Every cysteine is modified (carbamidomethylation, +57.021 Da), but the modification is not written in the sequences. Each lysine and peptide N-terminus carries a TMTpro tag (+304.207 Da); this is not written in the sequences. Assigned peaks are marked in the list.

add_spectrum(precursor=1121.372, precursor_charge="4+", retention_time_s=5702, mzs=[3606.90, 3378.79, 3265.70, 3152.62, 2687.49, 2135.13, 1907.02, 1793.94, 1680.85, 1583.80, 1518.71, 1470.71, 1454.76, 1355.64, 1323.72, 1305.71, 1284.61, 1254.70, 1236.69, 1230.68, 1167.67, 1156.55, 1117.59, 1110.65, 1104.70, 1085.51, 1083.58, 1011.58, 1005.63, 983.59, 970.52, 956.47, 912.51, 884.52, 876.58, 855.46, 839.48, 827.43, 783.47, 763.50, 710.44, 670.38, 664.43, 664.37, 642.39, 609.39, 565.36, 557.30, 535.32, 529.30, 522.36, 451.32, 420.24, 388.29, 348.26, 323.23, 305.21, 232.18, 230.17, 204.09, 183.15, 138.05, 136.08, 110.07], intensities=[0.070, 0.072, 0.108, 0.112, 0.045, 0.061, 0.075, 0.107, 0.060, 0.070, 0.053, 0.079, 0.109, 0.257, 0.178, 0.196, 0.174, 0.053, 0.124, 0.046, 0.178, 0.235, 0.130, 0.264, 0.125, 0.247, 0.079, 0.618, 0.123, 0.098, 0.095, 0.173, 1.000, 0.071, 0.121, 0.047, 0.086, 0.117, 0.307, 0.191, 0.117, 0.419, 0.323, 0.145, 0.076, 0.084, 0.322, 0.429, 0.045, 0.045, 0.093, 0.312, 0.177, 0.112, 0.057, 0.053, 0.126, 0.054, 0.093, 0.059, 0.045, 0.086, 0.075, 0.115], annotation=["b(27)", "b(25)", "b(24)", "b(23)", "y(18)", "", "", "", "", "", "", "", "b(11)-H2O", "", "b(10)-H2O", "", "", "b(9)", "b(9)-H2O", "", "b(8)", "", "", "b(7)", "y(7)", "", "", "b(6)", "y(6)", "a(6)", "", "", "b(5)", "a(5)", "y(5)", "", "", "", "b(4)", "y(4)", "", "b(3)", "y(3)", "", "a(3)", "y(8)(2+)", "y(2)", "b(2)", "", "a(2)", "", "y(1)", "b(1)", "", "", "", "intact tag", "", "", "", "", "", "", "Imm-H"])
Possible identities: {"DHIIEVVGSSMPLIGDHQDEDKQLIVELVVNK": "99%"}
Formula: C180[13C]21H332N44[15N]6O61S
Calculated mass: 4481.4661 Da
Intensity explained: 65%
Cleavages seen: 19 of 31
From protein: Synapsin-1 (Syn1, P09951)
Species: Rattus norvegicus
Measured neutral mass: 4481.459 Da
Residues the ladder does not order: S10-I14, G15-Q23

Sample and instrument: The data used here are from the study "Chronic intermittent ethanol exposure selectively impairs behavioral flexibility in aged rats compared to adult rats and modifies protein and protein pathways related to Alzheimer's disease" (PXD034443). The sample was sourced from Rattus norvegicus. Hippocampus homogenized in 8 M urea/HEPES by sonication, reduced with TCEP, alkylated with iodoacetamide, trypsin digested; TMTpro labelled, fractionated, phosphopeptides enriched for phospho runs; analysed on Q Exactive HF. enzyme=trypsin. Run on Q Exactive HF.